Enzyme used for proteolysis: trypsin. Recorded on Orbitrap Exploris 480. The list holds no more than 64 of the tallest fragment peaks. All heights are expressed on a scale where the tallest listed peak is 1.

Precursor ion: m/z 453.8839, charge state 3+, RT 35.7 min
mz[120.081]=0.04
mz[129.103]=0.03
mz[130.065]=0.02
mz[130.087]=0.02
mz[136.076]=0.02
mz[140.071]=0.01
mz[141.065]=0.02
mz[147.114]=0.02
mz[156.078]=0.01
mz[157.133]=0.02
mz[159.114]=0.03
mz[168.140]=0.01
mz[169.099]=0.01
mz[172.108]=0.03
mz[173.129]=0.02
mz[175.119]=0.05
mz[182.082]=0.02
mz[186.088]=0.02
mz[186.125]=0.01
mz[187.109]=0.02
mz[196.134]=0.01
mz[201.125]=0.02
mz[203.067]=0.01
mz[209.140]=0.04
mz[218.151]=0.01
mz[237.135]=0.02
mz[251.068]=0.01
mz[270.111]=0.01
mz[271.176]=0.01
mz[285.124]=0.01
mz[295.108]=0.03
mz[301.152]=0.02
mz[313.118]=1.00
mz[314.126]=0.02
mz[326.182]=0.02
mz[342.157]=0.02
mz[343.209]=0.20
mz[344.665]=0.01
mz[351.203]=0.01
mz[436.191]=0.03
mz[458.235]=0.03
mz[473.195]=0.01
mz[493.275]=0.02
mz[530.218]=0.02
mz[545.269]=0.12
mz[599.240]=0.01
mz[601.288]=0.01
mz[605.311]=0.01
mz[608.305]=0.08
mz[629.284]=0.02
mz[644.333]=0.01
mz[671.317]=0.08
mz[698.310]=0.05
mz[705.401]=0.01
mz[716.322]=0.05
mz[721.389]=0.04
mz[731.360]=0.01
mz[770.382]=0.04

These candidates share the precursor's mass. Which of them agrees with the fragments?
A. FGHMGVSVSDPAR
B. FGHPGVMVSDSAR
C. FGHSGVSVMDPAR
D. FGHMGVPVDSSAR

FGHMGVSVSDPAR, listed as A.

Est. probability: 90%
Marked peaks: 175.119 -> y1, 343.209 -> y3, 172.108 -> y3²⁺, 458.235 -> y4, 545.269 -> y5, 644.333 -> y6, 731.360 -> y7, 342.157 -> b3, 473.195 -> b4, 530.218 -> b5, 629.284 -> b6, 716.322 -> b7, 326.182 -> y3-NH3, 698.310 -> b7-H2O, 601.288 -> a6, 120.081 -> imm(F)
Likely interfering peptide: GGAIDAAGFK, charge 2, m/z 453.74; its peaks: 147.114 -> y1, 186.088 -> b3, 351.203 -> y3, 493.275 -> y5, 608.305 -> y6, 721.389 -> y7